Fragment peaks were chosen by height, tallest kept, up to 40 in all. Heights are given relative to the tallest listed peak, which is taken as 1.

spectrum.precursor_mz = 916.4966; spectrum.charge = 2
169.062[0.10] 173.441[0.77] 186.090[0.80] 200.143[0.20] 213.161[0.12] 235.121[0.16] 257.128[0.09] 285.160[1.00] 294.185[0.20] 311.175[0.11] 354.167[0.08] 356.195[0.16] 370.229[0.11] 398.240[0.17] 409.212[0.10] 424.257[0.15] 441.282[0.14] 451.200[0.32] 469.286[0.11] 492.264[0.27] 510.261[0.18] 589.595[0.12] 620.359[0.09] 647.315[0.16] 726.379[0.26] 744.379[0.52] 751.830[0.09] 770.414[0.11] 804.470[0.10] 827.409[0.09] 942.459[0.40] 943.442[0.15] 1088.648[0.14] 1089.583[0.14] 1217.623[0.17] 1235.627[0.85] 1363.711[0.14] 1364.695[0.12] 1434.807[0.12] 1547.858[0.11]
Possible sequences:
1. GQVLAKPGSIHPHTN[+0.9840]FK, probability 98%
Modifications: deamidation on N15 | Elemental formula: C83H130N24O23 | Precursor mass error: +2.5 ppm | Share of listed intensity explained: 66% | Backbone bonds with an ion: 10 of 16 | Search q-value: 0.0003 | Protein: Elongation factor Tu (tuf, Q8R603) | Protein positions: 290-306 | Taxon: Fusobacterium nucleatum | Residues whose order the peaks leave open: G1-Q2, P7-H11, F16-K17
What each peak is:
- b2-NH3, 169.062
- b2, 186.090
- int AK, 200.143
- int VL, 213.161
- int HP, 235.121
- b3, 285.160
- y2, 294.185
- b4, 398.240
- y3, 409.212
- int PHTN[+0.9840], 451.200
- b5, 469.286
- int PGSIH, 492.264
- y4, 510.261
- y5, 647.315
- y6-H2O, 726.379
- y6, 744.379
- b11, 1088.648
- y11-H2O, 1217.623
- y11, 1235.627
- y12, 1363.711
- y14, 1547.858

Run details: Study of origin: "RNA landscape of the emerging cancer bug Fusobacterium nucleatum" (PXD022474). The biological material was derived from Fusobacterium nucleatum subsp. nucleatum ATCC 23726. The sample: strain: ATCC 23726. For digestion, trypsin was used. Run on Orbitrap Fusion, fragmented with HCD.